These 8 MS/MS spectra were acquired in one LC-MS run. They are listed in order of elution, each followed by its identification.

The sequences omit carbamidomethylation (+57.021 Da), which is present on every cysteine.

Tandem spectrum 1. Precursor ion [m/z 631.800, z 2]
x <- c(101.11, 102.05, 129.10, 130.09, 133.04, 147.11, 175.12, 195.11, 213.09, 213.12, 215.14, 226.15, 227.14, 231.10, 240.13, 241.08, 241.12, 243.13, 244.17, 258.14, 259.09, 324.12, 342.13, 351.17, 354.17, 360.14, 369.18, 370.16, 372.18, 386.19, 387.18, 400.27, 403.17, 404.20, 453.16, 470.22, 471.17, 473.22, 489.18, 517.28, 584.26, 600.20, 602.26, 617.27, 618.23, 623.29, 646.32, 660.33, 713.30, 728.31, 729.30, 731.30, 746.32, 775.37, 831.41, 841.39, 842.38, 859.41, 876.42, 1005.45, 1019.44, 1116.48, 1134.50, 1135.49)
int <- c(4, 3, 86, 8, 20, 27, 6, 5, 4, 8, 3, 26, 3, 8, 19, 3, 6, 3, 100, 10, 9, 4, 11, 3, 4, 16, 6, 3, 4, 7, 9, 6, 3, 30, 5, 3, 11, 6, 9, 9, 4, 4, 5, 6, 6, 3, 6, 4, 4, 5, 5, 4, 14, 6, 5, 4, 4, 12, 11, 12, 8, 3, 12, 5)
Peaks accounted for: y1 at 147.11, y2 at 244.17, y3 at 404.20, y4 at 517.28, y5 at 646.32, y6 at 775.37, y7 at 876.42, y8 at 1005.45, y9 at 1134.50, b2 at 258.14, b5 at 617.27, b6 at 746.32, b7 at 859.41, b8 at 1019.44, b9 at 1116.48, y1-H2O at 129.10, y1-NH3 at 130.09, y2-H2O at 226.15, y2-NH3 at 227.14, y3-H2O at 386.19, b2-H2O at 240.13, b2-NH3 at 241.12, b3-H2O at 369.18, b3-NH3 at 370.16, b4-H2O at 470.22, b6-H2O at 728.31, b6-NH3 at 729.30, b7-H2O at 841.39, b7-NH3 at 842.38, a1 at 101.11, a7 at 831.41, prec-NH3^2+ at 623.29, int ET-H2O at 213.09, int EL-CO at 215.14, int ET at 231.10, int EE-H2O at 241.08, int EL at 243.13, int EE at 259.09, int EET-H2O at 342.13, int EEL-H2O at 354.17, int EET at 360.14, int EEL at 372.18, int ELC at 403.17, int TEEL at 473.22, int EETE at 489.18, imm. E at 102.05, imm. C(cam) at 133.04
Putative peptide: KEETEELCPK
Posterior probability: 99%
Formula: C52H87N13O21S

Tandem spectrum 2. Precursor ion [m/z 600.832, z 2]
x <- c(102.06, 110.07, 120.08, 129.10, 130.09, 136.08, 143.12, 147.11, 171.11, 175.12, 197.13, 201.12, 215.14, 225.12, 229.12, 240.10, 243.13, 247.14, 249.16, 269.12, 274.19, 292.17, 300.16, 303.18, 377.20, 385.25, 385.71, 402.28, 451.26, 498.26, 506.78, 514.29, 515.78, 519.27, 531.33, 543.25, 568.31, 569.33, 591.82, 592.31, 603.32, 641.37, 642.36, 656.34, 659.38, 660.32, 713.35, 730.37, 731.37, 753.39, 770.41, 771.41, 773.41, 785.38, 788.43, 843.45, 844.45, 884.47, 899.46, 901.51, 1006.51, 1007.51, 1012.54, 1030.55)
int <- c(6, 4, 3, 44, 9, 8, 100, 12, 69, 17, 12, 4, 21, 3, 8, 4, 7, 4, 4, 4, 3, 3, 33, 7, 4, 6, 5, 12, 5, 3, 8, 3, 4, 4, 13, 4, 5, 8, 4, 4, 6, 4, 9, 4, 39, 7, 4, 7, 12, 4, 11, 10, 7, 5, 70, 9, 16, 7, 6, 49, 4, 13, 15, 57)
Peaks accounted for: y1 at 147.11, y3 at 402.28, y4 at 531.33, y5 at 659.38, y6 at 788.43, y7 at 901.51, y7^2+ at 451.26, y8 at 1030.55, y8^2+ at 515.78, b2 at 171.11, b3 at 300.16, y1-H2O at 129.10, y1-NH3 at 130.09, y3-NH3 at 385.25, y4-NH3 at 514.29, y5-H2O at 641.37, y5-NH3 at 642.36, y6-H2O at 770.41, y6-NH3 at 771.41, y6-H2O^2+ at 385.71, y8-H2O at 1012.54, y8-H2O^2+ at 506.78, b9-NH3^2+ at 519.27, a2 at 143.12, int VE-CO at 201.12, int EI-CO at 215.14, int EI-H2O at 225.12, int VE at 229.12, int EI at 243.13, int EQER at 543.25, imm. E at 102.06
Putative peptide: AVEIEQERVK
Posterior probability: 99%
Formula: C51H89N15O18

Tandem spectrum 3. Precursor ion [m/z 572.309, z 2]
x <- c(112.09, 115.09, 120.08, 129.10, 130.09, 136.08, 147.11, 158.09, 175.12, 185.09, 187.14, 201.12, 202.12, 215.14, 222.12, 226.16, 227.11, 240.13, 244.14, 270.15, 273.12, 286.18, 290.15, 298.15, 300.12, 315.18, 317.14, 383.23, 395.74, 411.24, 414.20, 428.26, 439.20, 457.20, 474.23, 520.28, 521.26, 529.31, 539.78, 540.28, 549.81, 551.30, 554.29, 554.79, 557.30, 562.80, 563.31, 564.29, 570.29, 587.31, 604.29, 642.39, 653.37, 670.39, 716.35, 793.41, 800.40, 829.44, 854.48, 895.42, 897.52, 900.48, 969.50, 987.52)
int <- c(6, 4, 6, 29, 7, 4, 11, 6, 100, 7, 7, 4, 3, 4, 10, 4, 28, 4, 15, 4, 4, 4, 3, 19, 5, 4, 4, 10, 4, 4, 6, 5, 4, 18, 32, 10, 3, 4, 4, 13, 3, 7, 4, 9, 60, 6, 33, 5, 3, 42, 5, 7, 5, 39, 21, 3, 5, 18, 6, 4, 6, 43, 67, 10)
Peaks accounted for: y1 at 175.12, y2 at 290.15, y4 at 474.23, y5 at 587.31, y6 at 716.35, y7 at 829.44, y8 at 900.48, b2 at 244.14, b3 at 315.18, b4 at 428.26, b5 at 557.30, b6 at 670.39, b8 at 854.48, b9 at 969.50, y1-NH3 at 158.09, y2-NH3 at 273.12, y4-NH3 at 457.20, y5-NH3 at 570.29, y9-NH3^2+ at 520.28, b2-NH3 at 227.11, b3-NH3 at 298.15, b4-NH3 at 411.24, b5-NH3 at 540.28, b5-H2O^2+ at 270.15, a5 at 529.31, a6 at 642.39, prec-H2O^2+ at 563.31, int PS at 185.09, int PSD at 300.12, imm. R-NH3 at 112.09
Putative peptide: SRALELPSDR
Posterior probability: 99%
Formula: C47H82N16O17

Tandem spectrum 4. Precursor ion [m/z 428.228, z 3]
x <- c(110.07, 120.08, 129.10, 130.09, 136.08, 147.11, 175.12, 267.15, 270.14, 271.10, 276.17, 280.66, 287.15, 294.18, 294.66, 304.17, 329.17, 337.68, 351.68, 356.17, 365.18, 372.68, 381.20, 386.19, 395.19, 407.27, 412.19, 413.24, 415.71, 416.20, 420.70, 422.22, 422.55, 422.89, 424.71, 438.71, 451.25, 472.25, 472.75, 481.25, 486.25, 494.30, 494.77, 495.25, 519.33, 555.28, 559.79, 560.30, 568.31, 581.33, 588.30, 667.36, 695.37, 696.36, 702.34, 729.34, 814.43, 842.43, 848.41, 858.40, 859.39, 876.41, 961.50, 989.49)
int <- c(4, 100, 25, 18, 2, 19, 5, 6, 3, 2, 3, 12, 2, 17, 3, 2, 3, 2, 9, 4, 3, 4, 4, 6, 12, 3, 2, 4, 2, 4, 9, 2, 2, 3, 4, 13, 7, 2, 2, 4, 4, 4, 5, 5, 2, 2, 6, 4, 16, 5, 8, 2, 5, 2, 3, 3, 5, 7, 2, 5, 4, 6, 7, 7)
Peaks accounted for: y1 at 147.11, y2 at 294.18, y3 at 407.27, y4 at 494.30, y5 at 581.33, y6 at 695.37, y8^2+ at 494.77, y9^2+ at 568.31, b3 at 451.25, b4 at 588.30, b4^2+ at 294.66, b5^2+ at 351.68, b6^2+ at 395.19, b7 at 876.41, b7^2+ at 438.71, b8 at 989.49, b8^2+ at 495.25, y1-H2O at 129.10, y1-NH3 at 130.09, y2-H2O at 276.17, y9-NH3^2+ at 559.79, b6-H2O^2+ at 386.19, b7-H2O at 858.40, b7-NH3 at 859.39, b8-H2O^2+ at 486.25, a2 at 267.15, a8 at 961.50, prec-H2O^3+ at 422.22, prec-NH3^3+ at 422.55, int FR at 304.17, int FRHN at 555.28, imm. H at 110.07, imm. F at 120.08, prec-NH3^3+ M+1 at 422.89
Putative peptide: FFRHNSSLFK
Posterior probability: 99%
Formula: C61H87N17O14

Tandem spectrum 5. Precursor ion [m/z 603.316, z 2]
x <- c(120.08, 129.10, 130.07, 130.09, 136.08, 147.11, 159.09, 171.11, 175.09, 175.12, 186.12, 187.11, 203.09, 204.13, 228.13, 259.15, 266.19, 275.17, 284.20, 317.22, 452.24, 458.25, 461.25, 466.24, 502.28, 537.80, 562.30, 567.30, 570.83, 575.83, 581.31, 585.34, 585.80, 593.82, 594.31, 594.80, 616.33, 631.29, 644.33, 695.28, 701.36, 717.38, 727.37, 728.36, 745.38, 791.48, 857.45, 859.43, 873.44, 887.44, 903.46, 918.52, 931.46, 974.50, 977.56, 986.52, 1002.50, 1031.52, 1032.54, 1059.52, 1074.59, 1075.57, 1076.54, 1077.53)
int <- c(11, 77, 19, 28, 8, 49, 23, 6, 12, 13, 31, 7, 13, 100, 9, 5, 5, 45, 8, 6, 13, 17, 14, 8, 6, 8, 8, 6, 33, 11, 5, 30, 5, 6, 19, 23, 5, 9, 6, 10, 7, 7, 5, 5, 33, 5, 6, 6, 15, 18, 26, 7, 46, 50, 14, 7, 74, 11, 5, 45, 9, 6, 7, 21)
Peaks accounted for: y1 at 147.11, y2 at 204.13, y3 at 275.17, y4 at 461.25, y5 at 562.30, y8^2+ at 502.28, y9 at 1074.59, y9^2+ at 537.80, b2 at 203.09, b4 at 458.25, b5 at 644.33, b6 at 745.38, b7 at 931.46, b7^2+ at 466.24, b8 at 1002.50, b9 at 1059.52, y1-H2O at 129.10, y1-NH3 at 130.09, y2-H2O at 186.12, y2-NH3 at 187.11, y7-NH3 at 887.44, y8-NH3 at 986.52, b6-H2O at 727.37, a2 at 175.09, a7 at 903.46, a8 at 974.50, a9 at 1031.52, prec-H2O^2+ at 594.31, prec-NH3^2+ at 594.80, int AV at 171.11, imm. W at 159.09
Putative peptide: MAVRWTWAGK
Posterior probability: 99%
Formula: C56H84N16O12S

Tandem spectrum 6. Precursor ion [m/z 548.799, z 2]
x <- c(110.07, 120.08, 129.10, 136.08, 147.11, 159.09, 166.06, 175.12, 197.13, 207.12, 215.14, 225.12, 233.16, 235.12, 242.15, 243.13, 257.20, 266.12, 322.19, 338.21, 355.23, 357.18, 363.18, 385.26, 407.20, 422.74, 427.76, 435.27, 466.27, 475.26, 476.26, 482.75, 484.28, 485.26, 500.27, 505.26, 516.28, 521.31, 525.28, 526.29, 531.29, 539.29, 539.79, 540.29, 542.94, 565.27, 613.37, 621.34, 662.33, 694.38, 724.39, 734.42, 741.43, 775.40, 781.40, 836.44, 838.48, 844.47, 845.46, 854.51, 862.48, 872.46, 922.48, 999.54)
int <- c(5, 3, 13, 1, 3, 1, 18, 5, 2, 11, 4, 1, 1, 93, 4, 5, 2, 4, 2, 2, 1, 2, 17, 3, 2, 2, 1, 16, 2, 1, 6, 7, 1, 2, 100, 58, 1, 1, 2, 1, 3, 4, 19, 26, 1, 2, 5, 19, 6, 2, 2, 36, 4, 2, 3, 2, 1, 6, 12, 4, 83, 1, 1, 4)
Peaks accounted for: y1 at 175.12, y2 at 322.19, y3 at 435.27, y5 at 621.34, y6 at 734.42, y7 at 862.48, y8 at 999.54, y8^2+ at 500.27, b2 at 235.12, b3 at 363.18, b4 at 476.26, b6 at 662.33, b7 at 775.40, b8 at 922.48, y7-H2O at 844.47, y7-NH3 at 845.46, y7-H2O^2+ at 422.74, a2 at 207.12, prec-H2O^2+ at 539.79, prec-NH3^2+ at 540.29, int QI at 242.15, int HQ at 266.12, imm. H at 110.07, imm. F at 120.08
Putative peptide: PHQIADLFR
Posterior probability: 99%
Formula: C50H77N15O13

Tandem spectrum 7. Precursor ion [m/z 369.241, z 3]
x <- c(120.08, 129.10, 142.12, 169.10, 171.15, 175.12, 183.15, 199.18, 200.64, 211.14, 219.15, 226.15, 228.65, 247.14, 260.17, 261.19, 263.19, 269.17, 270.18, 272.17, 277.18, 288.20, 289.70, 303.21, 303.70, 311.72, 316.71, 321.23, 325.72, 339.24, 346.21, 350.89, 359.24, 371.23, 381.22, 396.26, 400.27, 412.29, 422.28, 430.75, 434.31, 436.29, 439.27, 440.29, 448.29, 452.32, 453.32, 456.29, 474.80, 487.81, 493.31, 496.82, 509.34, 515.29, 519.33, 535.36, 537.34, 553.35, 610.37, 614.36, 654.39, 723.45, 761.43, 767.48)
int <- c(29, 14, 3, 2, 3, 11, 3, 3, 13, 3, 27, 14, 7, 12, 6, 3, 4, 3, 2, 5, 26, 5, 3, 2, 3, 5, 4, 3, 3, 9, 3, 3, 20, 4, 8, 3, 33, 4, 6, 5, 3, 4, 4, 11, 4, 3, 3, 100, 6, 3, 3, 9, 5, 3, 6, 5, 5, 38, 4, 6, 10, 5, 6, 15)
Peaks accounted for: y1 at 175.12, y2 at 288.20, y3 at 359.24, y4 at 456.29, y4^2+ at 228.65, y5 at 553.35, y5^2+ at 277.18, y6 at 654.39, y7 at 767.48, y8^2+ at 448.29, y9^2+ at 496.82, b2 at 211.14, b3 at 339.24, b4 at 452.32, b6^2+ at 325.72, y4-NH3 at 439.27, y9-H2O^2+ at 487.81, b3-H2O at 321.23, b4-H2O at 434.31, b5-H2O at 535.36, b6-H2O^2+ at 316.71, a2 at 183.15, int PA at 169.10, int PK at 226.15, int PKLT at 440.29, int PKLTP at 537.34
Putative peptide: LPKLTPPALR
Posterior probability: 99%
Formula: C52H92N14O12

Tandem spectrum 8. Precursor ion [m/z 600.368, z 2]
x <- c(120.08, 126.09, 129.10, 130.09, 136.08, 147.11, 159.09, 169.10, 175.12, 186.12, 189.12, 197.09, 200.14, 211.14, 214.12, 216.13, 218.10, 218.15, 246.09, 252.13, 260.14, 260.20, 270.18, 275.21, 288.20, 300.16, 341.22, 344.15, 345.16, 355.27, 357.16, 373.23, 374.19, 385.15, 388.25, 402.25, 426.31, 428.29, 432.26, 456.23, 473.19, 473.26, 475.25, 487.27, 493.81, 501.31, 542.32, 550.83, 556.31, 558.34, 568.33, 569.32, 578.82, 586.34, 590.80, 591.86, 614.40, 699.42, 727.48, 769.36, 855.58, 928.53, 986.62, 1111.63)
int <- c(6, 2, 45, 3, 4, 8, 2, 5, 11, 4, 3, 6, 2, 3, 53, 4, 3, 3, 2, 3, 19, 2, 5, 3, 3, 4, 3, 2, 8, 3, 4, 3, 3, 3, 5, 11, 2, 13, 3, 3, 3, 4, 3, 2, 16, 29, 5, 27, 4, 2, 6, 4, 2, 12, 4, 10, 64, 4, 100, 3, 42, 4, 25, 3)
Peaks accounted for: y1 at 175.12, y2 at 288.20, y3 at 402.25, y4 at 501.31, y5 at 614.40, y6 at 727.48, y7 at 855.58, y7^2+ at 428.29, y8 at 986.62, y8^2+ at 493.81, y9^2+ at 550.83, b2 at 214.12, b3 at 345.16, b4 at 473.26, b5 at 586.34, b6 at 699.42, y9-NH3^2+ at 542.32, b2-NH3 at 197.09, b4-NH3 at 456.23, b5-H2O at 568.33, a2 at 186.12, a5 at 558.34, prec-NH3^2+ at 591.86, int NM-CO at 218.10, int NM at 246.09, int MK at 260.14, int KLL at 355.27, int MKL at 373.23, int NMK at 374.19, int NMKL at 487.27
Putative peptide: VNMKLLVNIR
Posterior probability: 99%
Formula: C53H98N16O13S

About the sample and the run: The sample: run type: standard. The method of fragmentation was HCD. Source: synthetic peptides.